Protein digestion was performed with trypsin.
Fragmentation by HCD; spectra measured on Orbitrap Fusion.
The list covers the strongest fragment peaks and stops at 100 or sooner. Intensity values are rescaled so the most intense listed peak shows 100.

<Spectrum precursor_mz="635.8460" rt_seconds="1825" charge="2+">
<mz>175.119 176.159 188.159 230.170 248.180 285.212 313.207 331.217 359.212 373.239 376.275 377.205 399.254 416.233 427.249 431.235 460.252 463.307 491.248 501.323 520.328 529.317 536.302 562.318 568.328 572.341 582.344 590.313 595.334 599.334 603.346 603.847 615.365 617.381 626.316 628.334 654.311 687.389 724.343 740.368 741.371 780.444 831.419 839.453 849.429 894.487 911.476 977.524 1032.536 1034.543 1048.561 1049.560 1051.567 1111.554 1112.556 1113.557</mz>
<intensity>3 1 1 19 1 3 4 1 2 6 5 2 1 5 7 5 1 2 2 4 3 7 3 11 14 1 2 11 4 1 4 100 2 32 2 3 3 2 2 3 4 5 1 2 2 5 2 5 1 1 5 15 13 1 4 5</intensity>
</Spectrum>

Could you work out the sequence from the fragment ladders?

Neutral mass 1269.677 Da (precursor m/z 635.8460, 2+).

y ladder as read from the C-terminus, with water plus a proton (19.018) as the base:
y1 376.275: +357.257 = K(+229.16)
y2 463.307: +87.032 = S
y3 520.328: +57.021 = G
y4 617.381: +97.053 = P
y5 780.444: +163.063 = Y
y6 894.487: +114.043 = N
The whole peptide (MH+) lies 376.20 above the last y ion, matching M(+15.99) with the terminal +229.16

From the N-terminus, the b series, with one proton (1.007) as its origin:
b1 377.205: +376.198 = M(+15.99) with the terminal +229.16
b2 491.248: +114.043 = N
b3 654.311: +163.063 = Y

The matched sequence, [+229.1629]-M[+15.9949]NYPGSK[+229.1629], has a theoretical mass of 1269.679 Da.

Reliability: 99%
Annotated peaks:
- 230.170: cleaved tag
- 376.275: y(1)+
- 377.205: b(1)+
- 427.249: b(2)-CH4SO+
- 463.307: y(2)+
- 491.248: b(2)+
- 520.328: y(3)+
- 590.313: b(3)-CH4SO+
- 603.847: parent-CH4SO++
- 617.381: y(4)+
- 626.316: a(3)+
- 654.311: b(3)+
- 780.444: y(5)+
- 831.419: b(6)-CH4SO+
- 894.487: y(6)+